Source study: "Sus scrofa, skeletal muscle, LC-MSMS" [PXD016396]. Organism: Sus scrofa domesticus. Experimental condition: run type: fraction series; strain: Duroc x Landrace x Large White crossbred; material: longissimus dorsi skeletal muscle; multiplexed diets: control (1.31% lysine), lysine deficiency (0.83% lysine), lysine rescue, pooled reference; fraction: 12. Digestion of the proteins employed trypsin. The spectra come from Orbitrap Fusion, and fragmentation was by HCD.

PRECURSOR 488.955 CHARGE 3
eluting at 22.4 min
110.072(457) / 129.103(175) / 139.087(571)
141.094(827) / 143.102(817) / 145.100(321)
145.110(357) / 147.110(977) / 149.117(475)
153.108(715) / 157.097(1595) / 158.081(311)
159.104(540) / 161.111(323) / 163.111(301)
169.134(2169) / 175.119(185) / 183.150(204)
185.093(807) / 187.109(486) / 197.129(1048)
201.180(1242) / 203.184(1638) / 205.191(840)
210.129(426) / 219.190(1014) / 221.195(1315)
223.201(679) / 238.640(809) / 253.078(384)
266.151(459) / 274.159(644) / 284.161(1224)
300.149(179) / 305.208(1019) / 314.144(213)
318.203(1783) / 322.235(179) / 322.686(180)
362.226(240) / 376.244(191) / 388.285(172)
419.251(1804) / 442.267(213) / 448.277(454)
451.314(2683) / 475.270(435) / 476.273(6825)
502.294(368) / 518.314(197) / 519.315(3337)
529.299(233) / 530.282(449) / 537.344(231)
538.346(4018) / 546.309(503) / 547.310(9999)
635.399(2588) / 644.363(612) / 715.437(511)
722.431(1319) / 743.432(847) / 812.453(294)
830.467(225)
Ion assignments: y1 +K[iTRAQ8plex] at 451.314; y2 +S at 538.346; y3 +P at 635.399; y3++ at 318.203; y4 +S at 722.431; b1 +[iTRAQ8plex]-N at 419.251; b2 +G at 476.273; b3 +A at 547.310; b4 +P at 644.363; b5 +V at 743.432; b6 +S at 830.467; b3-H2O at 529.299; b3-NH3 at 530.282; b6-H2O at 812.453; a2 at 448.277; a3 at 519.315; a5 at 715.437; internal SP-CO at 157.097; internal PV-CO at 169.134; internal SP at 185.093; internal PV at 197.129; cleaved tag at 305.208
Suggested sequence: [iTRAQ8plex]-NGAPVSPSK[iTRAQ8plex] - 99%
Modified residues: an iTRAQ 8-plex tag on the N-terminus and an iTRAQ 8-plex tag on K9 | Molecular formula: C50[13C]14H109N17[15N]2O19 | Calculated monoisotopic mass: 1463.8558 Da | Intensity explained: 67%